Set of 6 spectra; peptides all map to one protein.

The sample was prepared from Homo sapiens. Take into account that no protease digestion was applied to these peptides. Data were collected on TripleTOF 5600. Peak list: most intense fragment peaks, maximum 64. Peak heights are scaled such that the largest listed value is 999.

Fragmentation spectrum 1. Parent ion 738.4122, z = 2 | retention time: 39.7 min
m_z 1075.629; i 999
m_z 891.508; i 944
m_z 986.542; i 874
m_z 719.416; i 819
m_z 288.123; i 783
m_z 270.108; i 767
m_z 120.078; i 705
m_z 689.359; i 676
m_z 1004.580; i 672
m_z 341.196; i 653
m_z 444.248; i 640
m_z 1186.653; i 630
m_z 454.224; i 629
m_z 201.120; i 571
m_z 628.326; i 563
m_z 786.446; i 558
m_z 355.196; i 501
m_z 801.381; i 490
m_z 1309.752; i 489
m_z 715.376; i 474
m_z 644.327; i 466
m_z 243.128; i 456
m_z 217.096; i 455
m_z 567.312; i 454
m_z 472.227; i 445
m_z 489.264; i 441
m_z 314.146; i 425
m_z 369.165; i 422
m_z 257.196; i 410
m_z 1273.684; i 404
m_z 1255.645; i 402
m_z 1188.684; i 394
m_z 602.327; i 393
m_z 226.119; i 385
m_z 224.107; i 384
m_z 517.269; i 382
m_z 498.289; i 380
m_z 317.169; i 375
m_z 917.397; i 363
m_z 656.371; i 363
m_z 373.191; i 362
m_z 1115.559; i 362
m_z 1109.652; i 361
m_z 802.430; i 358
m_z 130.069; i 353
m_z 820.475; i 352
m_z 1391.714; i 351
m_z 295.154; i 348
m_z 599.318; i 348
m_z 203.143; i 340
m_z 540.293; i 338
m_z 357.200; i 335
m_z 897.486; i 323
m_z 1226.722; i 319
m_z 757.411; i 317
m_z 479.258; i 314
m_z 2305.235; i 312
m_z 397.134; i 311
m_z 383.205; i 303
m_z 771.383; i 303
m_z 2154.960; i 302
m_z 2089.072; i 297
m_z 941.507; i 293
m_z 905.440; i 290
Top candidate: ESAIAIATGKMLSLA, near certain, 99%
Peak identities: {"y2": 203.143, "b3-H2O": 270.108, "b3": 288.123, "int(GKM)": 317.169, "b4-H2O": 383.205, "a5": 444.248, "b5-H2O": 454.224, "b5": 472.227, "b6-H2O": 567.312, "b13-H2O(2+)": 628.326, "b7": 656.371, "y7": 719.416, "b8": 757.411, "y8-H2O": 802.430, "y8": 820.475, "y9": 891.508, "y10-H2O": 986.542, "y10": 1004.580, "y11": 1075.629, "b12": 1186.653, "y12": 1188.684, "b13-H2O": 1255.645, "b13": 1273.684}

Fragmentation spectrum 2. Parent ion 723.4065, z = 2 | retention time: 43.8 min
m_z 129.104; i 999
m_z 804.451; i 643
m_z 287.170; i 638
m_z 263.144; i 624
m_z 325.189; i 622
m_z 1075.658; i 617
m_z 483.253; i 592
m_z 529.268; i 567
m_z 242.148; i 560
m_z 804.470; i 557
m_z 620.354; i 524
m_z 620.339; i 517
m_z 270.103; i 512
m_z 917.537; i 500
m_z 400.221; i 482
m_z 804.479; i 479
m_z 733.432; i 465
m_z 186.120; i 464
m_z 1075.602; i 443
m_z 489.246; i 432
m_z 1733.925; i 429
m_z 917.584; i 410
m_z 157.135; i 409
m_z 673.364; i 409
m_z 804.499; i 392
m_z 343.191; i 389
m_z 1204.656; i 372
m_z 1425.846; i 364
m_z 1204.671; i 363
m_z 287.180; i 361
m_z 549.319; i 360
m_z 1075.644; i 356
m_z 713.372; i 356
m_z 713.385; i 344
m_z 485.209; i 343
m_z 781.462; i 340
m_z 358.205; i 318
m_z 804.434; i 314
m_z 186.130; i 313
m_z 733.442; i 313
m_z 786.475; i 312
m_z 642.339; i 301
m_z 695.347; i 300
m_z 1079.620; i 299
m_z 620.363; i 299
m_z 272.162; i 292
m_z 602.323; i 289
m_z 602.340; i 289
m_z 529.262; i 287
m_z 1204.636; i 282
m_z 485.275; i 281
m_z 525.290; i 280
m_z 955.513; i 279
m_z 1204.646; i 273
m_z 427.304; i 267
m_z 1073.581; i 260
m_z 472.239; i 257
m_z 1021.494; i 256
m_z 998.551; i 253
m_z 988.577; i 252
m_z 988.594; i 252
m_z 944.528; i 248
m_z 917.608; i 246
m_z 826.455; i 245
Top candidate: GALESAIAIATGKML, near certain, 99%
Peak identities: {"b3": 242.148, "y2": 263.144, "int(SAI)": 272.162, "int(TGK)": 287.170, "y7-H2O(2+)": 358.205, "b6": 529.262, "y5": 549.319, "y6-H2O": 602.340, "y6": 620.339, "b7": 642.339, "b8-H2O": 695.347, "b8": 713.385, "y7": 733.432, "y8-H2O": 786.475, "y8": 804.470, "b9": 826.455, "y9": 917.537, "y10": 988.594, "b11": 998.551, "y11": 1075.602, "y12": 1204.656}

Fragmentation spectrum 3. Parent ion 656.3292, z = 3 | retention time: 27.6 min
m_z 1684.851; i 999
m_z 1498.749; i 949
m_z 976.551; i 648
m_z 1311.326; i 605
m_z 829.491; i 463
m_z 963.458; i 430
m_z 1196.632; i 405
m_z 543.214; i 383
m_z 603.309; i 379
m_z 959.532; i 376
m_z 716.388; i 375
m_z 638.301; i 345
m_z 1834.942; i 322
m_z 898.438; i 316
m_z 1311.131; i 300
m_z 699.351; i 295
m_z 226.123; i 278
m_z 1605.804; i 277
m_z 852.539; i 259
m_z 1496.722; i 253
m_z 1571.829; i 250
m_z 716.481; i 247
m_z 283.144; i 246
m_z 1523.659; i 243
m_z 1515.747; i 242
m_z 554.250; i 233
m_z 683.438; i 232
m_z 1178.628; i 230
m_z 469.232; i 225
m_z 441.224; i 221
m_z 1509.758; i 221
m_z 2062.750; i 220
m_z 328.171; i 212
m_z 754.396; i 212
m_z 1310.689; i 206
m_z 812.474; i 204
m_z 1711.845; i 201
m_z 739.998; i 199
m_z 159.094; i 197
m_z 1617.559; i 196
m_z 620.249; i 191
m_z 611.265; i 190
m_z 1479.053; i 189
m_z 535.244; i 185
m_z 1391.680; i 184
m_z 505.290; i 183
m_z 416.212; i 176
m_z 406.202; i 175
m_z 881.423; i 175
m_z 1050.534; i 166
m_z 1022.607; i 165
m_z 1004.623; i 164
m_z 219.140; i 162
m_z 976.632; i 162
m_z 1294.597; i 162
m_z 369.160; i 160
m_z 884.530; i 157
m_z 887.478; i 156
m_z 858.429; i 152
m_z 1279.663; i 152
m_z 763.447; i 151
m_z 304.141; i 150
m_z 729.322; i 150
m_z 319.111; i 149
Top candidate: GPQWGMNGYFLIERGKN, near certain, 99%
Peak identities: {"imm. W": 159.094, "b3": 283.144, "a4": 441.224, "b4": 469.232, "y5": 603.309, "y6-NH3": 699.351, "y6": 716.388, "y7-NH3": 812.474, "y7": 829.491, "y15-NH3(2+)": 898.438, "y8-NH3": 959.532, "y8": 976.551, "y10-H2O": 1178.628, "y10": 1196.632, "y11": 1310.689, "y13": 1498.749, "y14": 1684.851, "b16": 1834.942}

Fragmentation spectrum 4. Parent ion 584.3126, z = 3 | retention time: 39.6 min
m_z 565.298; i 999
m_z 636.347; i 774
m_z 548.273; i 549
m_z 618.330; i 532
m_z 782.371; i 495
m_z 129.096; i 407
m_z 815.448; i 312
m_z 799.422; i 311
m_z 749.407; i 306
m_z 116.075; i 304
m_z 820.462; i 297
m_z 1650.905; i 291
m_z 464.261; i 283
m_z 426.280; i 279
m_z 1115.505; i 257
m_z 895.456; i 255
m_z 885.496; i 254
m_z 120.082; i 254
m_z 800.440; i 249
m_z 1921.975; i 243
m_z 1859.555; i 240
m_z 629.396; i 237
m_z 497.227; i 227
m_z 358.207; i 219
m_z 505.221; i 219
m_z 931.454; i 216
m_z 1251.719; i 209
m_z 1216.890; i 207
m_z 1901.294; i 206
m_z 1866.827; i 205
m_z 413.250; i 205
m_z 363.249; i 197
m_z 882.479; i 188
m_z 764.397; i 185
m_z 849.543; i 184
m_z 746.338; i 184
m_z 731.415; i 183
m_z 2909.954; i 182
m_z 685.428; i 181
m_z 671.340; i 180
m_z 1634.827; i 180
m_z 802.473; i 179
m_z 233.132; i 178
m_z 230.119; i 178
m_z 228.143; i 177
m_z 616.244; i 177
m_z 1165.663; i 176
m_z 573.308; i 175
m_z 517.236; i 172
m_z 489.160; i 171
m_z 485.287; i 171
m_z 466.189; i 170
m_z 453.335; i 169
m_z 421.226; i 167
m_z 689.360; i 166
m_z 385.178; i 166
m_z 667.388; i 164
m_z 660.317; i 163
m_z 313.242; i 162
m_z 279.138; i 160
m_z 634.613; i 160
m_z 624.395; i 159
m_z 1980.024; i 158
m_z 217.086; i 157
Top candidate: STTGALESAIAIATGKM[+15.9949]L, near certain, 99%
Peak identities: {"y2": 279.138, "int(ATGK)": 358.207, "y4": 464.261, "y5-NH3": 548.273, "y5": 565.298, "y6-H2O": 618.330, "y6": 636.347, "b7": 660.317, "y13(2+)": 667.388, "y7-CH4SO": 685.428, "y15(2+)": 731.415, "y7": 749.407, "y8-H2O": 802.473, "y8": 820.462, "b10": 931.454}

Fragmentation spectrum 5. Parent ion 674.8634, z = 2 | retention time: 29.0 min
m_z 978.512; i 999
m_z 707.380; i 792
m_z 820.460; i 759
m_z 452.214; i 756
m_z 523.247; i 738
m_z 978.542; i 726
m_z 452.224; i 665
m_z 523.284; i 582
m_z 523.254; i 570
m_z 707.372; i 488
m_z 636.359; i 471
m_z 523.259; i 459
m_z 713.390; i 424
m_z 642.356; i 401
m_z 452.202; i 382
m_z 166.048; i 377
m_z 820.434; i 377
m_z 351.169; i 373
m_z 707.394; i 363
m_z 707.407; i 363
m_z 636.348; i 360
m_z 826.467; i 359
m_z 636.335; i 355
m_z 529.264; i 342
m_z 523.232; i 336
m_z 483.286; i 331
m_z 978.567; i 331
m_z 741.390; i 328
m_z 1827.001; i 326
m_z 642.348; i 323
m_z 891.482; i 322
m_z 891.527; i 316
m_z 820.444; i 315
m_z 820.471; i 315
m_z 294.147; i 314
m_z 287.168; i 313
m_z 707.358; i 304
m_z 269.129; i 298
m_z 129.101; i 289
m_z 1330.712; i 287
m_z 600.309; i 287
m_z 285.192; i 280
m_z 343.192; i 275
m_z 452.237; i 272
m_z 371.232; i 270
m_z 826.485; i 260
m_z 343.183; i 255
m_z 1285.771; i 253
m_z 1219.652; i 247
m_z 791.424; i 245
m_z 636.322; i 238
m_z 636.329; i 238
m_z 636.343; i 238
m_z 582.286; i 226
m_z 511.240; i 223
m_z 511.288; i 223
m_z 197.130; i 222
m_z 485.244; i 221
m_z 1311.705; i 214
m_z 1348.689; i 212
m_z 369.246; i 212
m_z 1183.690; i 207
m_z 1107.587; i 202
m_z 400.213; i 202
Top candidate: GALESAIAIATGKM[+15.9949], near certain, 99%
Peak identities: {"y1": 166.048, "y3-CH4SO": 287.168, "y2": 294.147, "int(SAIA)": 343.192, "y3": 351.169, "int(AIAI)": 369.246, "y4": 452.214, "b6-H2O": 511.240, "y5": 523.254, "b6": 529.264, "y6": 636.335, "b7": 642.348, "y7": 707.372, "b8": 713.390, "y8": 820.460, "b9": 826.467, "y9": 891.482, "y10": 978.542, "y11": 1107.587, "b13": 1183.690}

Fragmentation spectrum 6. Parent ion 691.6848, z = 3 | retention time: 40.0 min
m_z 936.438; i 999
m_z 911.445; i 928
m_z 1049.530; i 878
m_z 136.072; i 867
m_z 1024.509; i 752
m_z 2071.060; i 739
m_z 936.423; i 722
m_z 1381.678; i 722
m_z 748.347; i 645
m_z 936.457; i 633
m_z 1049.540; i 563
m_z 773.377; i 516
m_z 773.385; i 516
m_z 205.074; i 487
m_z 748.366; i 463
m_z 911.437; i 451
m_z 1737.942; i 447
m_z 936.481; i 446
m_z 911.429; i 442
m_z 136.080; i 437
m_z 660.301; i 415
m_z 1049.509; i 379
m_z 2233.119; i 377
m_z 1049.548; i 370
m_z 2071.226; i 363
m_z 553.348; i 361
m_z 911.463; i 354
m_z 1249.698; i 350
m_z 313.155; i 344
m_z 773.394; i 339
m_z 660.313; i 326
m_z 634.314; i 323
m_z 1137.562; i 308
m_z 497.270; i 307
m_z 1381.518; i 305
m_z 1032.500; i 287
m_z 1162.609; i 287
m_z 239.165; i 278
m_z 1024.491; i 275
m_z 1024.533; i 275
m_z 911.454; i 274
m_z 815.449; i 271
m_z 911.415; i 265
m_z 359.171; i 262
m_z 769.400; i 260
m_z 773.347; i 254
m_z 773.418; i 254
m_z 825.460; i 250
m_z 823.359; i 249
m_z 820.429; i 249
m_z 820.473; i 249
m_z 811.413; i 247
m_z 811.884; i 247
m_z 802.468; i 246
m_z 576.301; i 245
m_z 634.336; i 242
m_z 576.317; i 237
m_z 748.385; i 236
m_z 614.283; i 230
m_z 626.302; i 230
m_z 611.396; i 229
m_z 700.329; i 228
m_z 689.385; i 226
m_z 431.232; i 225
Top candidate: LPSQAFEYILYNKGIMGE, near certain, 99%
Peak identities: {"int(PSQ)": 313.155, "int(GIMG)": 359.171, "b5": 497.270, "y6": 634.314, "int(PSQAFE)": 660.301, "y7": 748.366, "b7": 773.385, "y8": 911.429, "b8": 936.438, "y9": 1024.509, "b9-NH3": 1032.500, "b9": 1049.530, "y10": 1137.562, "b10": 1162.609, "b15": 1737.942}

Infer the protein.
Pro-cathepsin H (CTSH, P09668).

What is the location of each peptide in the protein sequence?
STTGALESAIAIATGKML (145-162), GALESAIAIATGKM (148-161), GALESAIAIATGKML (148-162), ESAIAIATGKMLSLA (151-165), LPSQAFEYILYNKGIMGE (185-202), GPQWGMNGYFLIERGKN (304-320).

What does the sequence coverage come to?
That is 56 of 335 residues, so 17%.